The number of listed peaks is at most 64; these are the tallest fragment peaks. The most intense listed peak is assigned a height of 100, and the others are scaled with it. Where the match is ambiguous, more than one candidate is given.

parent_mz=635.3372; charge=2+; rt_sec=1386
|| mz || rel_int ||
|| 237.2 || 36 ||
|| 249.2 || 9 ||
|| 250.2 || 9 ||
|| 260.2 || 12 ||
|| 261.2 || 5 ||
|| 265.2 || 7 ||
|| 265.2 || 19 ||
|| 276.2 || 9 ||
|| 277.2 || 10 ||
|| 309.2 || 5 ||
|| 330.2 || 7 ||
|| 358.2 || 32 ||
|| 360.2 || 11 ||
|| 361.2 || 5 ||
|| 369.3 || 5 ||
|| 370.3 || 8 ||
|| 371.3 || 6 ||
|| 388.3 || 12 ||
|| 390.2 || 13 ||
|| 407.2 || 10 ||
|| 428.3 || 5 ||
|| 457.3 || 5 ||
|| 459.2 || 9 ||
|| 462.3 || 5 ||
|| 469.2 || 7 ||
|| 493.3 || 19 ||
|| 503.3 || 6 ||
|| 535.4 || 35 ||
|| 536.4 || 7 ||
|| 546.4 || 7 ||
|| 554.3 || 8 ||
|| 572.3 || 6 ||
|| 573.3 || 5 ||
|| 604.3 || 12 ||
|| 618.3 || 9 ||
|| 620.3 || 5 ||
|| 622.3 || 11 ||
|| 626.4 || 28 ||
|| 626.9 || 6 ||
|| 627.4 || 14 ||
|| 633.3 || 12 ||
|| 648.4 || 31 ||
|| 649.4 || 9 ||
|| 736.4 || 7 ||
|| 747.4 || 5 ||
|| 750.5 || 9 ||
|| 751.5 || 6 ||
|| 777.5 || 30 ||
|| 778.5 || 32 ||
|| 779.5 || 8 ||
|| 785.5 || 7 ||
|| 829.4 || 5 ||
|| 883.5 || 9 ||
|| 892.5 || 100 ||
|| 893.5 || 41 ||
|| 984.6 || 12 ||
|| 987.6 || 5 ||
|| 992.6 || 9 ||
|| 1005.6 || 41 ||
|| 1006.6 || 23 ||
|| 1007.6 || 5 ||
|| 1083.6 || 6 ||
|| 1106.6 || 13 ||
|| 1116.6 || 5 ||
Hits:
* YTIDELFQLK (0.99)
Modified residues: none
Formula: C60H92N12O18
Monoisotopic mass: 1268.6653 Da
Mass error: -4.3 ppm
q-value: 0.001
Protein match: Cap-associated protein CAF20 (CAF20, P12962)
Protein's organism: Saccharomyces cerevisiae
Precursor neutral mass: 1268.660 Da
Residues the ladder does not order: L9-K10
Assigned peaks: 237.2 a2, 260.2 y2, 265.2 b2, 360.2 b3-H2O, 370.3 y3-H2O, 388.3 y3, 493.3 b4, 503.3 y8++, 535.4 y4, 536.4 y4 M+1, 604.3 b5-H2O, 622.3 b5, 626.4 parent-H2O++, 648.4 y5, 649.4 y5 M+1, 777.5 y6, 892.5 y7, 893.5 y7 M+1, 987.6 y8-H2O, 992.6 b8-H2O, 1005.6 y8, 1006.6 y8 M+1, 1106.6 y9

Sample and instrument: Species: Saccharomyces cerevisiae. Sample conditions: strain: BY4741; material: isolated vacuoles; genotype: vps35 deletion; time: stationary phase. The proteins underwent trypsin digestion. Low-resolution MS/MS; allow 0.5 m/z on fragment masses.